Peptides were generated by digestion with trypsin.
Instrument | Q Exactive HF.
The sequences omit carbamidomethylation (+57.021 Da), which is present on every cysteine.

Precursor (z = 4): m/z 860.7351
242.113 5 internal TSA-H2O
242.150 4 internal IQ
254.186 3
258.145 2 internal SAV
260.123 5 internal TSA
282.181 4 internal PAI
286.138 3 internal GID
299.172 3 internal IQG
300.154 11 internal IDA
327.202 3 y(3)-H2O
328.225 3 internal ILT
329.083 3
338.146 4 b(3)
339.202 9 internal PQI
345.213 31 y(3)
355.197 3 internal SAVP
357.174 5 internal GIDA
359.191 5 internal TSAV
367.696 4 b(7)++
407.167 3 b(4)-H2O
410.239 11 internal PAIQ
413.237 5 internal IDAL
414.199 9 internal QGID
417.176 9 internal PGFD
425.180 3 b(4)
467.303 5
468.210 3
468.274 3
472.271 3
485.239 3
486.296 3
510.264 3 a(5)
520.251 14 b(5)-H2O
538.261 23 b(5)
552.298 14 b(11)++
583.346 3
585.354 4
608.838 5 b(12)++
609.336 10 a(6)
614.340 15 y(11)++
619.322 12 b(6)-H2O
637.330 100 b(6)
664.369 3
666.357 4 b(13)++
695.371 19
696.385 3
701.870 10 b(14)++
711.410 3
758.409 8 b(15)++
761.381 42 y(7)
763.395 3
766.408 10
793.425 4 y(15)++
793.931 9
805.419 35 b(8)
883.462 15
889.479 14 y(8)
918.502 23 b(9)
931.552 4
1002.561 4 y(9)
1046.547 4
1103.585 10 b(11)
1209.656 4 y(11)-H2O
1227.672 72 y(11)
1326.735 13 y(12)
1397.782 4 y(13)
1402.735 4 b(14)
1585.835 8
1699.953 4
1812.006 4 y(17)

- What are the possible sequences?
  {"HAESIVPAIQGIDALIILTSAVPQIKPGFDPTK": "99%"}

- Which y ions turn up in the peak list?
  y3, y7, y8, y9, y11, y12, y13, y15 and y17.

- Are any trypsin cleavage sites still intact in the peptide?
  No, none.

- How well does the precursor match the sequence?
  Referenced to the computed m/z of 860.7354, the error is -0.4 ppm.